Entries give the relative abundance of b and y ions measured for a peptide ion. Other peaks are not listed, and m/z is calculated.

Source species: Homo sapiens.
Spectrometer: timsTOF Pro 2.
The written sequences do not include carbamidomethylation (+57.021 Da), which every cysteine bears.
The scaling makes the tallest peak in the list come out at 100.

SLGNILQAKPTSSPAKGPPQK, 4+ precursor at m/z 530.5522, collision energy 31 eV
258.145 31 b3
275.171 11 y2
372.188 2 b4
372.224 15 y3
411.745 24 y8²⁺
455.261 21 y9²⁺
469.277 100 y4
485.272 19 b5
498.777 27 y10²⁺
526.298 19 y5
549.301 24 y11²⁺
597.828 45 y12²⁺
654.393 18 y6
661.875 19 y13²⁺
697.394 25 y14²⁺
697.886 29 b14²⁺
725.430 21 y7
726.414 23 b7
761.423 32 y15²⁺
797.452 5 b8
817.965 42 y16²⁺
822.483 25 y8
874.489 16 b18²⁺
874.507 15 y17²⁺
909.515 14 y9
925.547 16 b9
931.528 17 y18²⁺
996.547 14 y10
1097.595 17 y11
1194.648 13 y12

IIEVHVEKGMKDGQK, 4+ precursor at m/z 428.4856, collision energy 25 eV
275.171 41 y2
332.193 45 y3
446.239 71 y8²⁺
447.220 42 y4
560.295 61 y10²⁺
575.315 48 y5
628.824 100 y11²⁺
678.359 65 y12²⁺
742.880 53 y13²⁺
763.377 50 y7
891.472 43 y8
1119.583 63 y10
1256.642 51 y11

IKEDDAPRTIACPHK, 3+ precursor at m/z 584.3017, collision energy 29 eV
242.186 67 b2
371.229 29 b3
381.224 50 y3
486.256 28 b4
541.255 79 y4
575.811 95 y10²⁺
601.283 41 b5
612.292 32 y5
633.325 52 y11²⁺
690.838 12 y12²⁺
725.376 48 y6
734.367 34 b13²⁺
755.359 100 y13²⁺
819.407 40 y14²⁺
826.424 35 y7
925.474 34 b8